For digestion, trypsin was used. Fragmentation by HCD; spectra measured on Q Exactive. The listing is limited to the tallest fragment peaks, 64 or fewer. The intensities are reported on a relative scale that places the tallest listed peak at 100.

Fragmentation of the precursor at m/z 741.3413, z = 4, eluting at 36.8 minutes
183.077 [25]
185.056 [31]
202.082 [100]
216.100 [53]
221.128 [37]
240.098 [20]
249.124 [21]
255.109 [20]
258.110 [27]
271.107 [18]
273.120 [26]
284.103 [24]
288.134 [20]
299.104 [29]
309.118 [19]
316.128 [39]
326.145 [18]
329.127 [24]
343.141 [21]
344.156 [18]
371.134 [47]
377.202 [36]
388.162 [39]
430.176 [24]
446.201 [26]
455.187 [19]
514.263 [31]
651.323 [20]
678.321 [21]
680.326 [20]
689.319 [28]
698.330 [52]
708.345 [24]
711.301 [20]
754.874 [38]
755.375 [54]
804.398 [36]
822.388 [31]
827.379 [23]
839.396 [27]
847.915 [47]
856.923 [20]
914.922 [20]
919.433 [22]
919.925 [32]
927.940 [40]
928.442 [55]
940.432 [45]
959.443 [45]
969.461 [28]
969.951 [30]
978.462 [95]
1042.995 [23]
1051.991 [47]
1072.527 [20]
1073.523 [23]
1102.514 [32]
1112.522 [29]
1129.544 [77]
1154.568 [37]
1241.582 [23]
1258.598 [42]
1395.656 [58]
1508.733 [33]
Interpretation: SNWEAGNTFTC(+57.02)SVLHEGLHNH(+57.02)HTEK, 0.60 / SNWEAGNTFTC(+57.02)SVLHEGLHNHH(+57.02)TEK, 0.05
The doubt is over which residue is modified.
Neutral mass: 2961.336 Da
Peak labels, assuming the first: 185.056 = b2-NH3; 202.082 = b2; 216.100 = NT internal; 240.098 = EAG-H2O internal; 249.124 = y4-NH3 2+; 255.109 = GNT-H2O internal; 258.110 = EAG internal; 273.120 = GNT internal; 288.134 = WE-CO internal; 316.128 = WE internal; 344.156 = AGNT internal; 371.134 = b3-NH3; 377.202 = y3; 388.162 = b3; 514.263 = y4; 689.319 = y11-H2O 2+; 698.330 = y11 2+; 708.345 = y5; 754.874 = y12 2+; 755.375 = y12 2+ M+1; 804.398 = y13 2+; 822.388 = y6; 839.396 = y14-NH3 2+; 847.915 = y14 2+; 919.433 = y15-NH3 2+; 927.940 = y15 2+; 928.442 = y15 2+ M+1; 959.443 = y7; 969.461 = y16-H2O 2+; 969.951 = y16-NH3 2+; 978.462 = y16 2+; 1042.995 = y17-H2O 2+; 1051.991 = y17 2+; 1072.527 = y8; 1073.523 = y8 M+1; 1102.514 = y18 2+; 1112.522 = y9-NH3; 1129.544 = y9; 1241.582 = y10-NH3; 1258.598 = y10; 1395.656 = y11; 1508.733 = y12